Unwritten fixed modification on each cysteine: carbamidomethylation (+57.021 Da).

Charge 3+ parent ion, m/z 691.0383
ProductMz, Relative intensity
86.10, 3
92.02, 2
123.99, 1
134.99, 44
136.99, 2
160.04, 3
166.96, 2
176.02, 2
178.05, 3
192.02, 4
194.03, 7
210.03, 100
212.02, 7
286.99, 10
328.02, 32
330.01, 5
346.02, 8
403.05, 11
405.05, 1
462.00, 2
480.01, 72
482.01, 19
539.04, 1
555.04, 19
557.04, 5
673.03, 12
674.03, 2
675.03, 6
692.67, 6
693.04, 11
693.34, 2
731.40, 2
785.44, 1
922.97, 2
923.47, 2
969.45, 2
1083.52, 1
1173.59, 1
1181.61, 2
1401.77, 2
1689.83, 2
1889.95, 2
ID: LLDDTKVLAGDQADELRAK
How sure: 60%
Competing matches: none found
Neutral mass: 2070.093 Da
Explained peaks:
m/z 731.40: y6
m/z 1173.59: y11
m/z 922.97: y17++
m/z 785.44: b7
m/z 86.10: immonium L/I
m/z 923.47: y17++ iso1

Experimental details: The origin of the sample is Pseudomonas fluorescens. Experimental condition: material: cells; medium: BHI broth; time: 24 h growth; extract: whole-cell lysate, tryptic digest. Protein cleavage by trypsin. These spectra were measured on TripleTOF 6600.